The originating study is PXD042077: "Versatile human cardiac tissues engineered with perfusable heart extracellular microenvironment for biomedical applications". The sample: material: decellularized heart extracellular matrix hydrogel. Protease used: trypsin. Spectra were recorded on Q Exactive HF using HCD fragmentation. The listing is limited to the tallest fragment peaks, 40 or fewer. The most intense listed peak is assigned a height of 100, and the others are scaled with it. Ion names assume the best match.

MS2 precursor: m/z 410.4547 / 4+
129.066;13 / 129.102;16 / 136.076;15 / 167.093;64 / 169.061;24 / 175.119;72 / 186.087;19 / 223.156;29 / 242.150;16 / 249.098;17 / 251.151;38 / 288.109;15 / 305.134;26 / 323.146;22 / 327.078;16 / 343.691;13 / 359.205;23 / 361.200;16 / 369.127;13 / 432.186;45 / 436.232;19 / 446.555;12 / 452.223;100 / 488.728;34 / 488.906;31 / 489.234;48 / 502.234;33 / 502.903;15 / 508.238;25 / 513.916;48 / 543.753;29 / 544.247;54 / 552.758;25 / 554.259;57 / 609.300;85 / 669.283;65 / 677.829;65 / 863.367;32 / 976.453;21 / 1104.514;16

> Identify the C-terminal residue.
Residue: arginine (R).

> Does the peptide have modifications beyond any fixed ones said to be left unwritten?
Yes, record carbamidomethylation on H8.

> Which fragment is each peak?
129.10 (a2+); 136.08 (imm. Y); 175.12 (y1+); 186.09 (GQ internal); 223.16 (HL-CO internal); 242.15 (LQ internal); 251.15 (HL internal); 323.15 (GQH internal); 432.19 (y6++); 436.23 (QLH[Carbamidomethyl] internal); 452.22 (y10+++); 488.73 (y7++); 488.91 (b12+++); 513.92 (y12+++); 543.75 (y8-H2O++); 544.25 (y8-NH3++); 552.76 (y8++); 554.26 (y4+); 609.30 (y9++); 669.28 (y5+); 677.83 (y10++); 863.37 (y6+); 976.45 (y7+); 1104.51 (y8+)

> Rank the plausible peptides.
VGQHLQLH[Carbamidomethyl]DTYDR (90%)

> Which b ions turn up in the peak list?
b12.

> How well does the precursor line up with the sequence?
Against the calculated m/z of 410.4550, the error is -0.8 ppm.

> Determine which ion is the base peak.
The peak at m/z 452.223 comes from y10+++, that is, the last 10 residues (HLQLHDTYDR), charge 3+.

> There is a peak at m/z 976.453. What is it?
m/z 976.453, ion y7+, the last 7 residues (LHDTYDR), charge 1+.